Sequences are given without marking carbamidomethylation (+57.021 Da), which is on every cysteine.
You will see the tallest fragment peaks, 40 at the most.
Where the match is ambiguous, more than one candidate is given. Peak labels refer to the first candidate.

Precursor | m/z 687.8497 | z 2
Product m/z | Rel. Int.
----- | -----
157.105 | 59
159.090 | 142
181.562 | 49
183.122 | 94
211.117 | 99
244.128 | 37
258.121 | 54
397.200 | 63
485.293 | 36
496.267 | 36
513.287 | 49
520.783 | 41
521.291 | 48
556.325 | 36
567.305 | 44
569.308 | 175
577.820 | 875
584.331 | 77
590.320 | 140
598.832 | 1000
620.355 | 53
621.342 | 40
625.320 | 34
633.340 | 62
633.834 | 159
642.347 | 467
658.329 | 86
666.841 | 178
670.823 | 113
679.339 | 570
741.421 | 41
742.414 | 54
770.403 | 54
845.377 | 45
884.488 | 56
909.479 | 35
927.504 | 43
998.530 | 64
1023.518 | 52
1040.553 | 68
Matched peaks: 513.287 = b4, 584.331 = b5 +A, 770.403 = b6 +W, 1040.553 = b8 +RN, 520.783 = b8^2, 598.832 = b9^2 +R, 845.377 = y6-NH3, 211.117 = b2-NH3, 397.200 = b3-NH3, 496.267 = b4-NH3, 567.305 = b5-NH3, 909.479 = b7-NH3, 1023.518 = b8-NH3, 590.320 = b9-NH3^2, 742.414 = a6, 679.339 = precursor-NH3^2, 159.090 = imm W
Peptide call: RAWVAWRNRC
Estimated confidence: high
Lower-ranked matches: none
Modified residues: only the fixed ones | Elemental formula: C60H91N23O13S | Calculated mass: 1373.6887 Da | Error: -2.8 ppm | Bond coverage: 5 of 9 | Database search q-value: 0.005 | Source protein: Lysozyme C (LYZ, P61626) | Observed mass: 1373.685 Da | Order not shown by the fragments: R1-V4, R7-N8

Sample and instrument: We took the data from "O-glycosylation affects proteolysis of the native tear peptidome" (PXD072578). This one is from Homo sapiens. Protease digestion: not performed. Acquisition details: instrument Orbitrap Eclipse, fragmentation HCD.